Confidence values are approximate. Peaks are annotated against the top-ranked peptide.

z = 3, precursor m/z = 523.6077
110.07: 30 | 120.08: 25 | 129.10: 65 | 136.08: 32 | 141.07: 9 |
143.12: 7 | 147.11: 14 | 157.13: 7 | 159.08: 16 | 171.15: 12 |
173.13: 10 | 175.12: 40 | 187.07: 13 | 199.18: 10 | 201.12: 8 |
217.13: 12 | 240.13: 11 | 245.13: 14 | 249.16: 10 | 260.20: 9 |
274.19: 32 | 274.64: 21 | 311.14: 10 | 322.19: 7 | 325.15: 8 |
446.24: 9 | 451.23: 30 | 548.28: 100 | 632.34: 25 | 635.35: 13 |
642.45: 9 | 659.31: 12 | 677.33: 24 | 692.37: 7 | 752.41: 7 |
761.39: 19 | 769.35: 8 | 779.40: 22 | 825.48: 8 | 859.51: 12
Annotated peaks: {"y1 +R": 175.12, "y4 +PFE": 548.28, "y4^2": 274.64, "y5 +E": 677.33, "b3 +LAH": 322.19, "b4 +E": 451.23, "b6 +AI": 635.35, "b7 +G": 692.37, "b8 +S": 779.40, "y5-18": 659.31, "b8-18": 761.39, "a2": 157.13, "internal SI-28": 173.13, "internal SI": 201.12, "internal PF-28": 217.13, "internal PF": 245.13, "imm(H)": 110.07, "imm(F)": 120.08}
Candidates:
1) LAHEAIGSIEPFER - secure, 99%
Monoisotopic mass: 1567.7995 Da | Error: +1.2 ppm | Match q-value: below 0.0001 | Protein: isochorismate synthase (MXAN_3646, Q1D690) | Protein positions: 327-340 | Order not shown by the fragments: L1-H3, A5-I6, P11-E13

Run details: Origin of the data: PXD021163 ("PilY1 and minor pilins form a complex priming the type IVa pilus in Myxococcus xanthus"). Sample origin: Myxococcus xanthus DK 1622. The sample: strain: DK1622 derivative. The protease used was trypsin. The instrument was Q Exactive.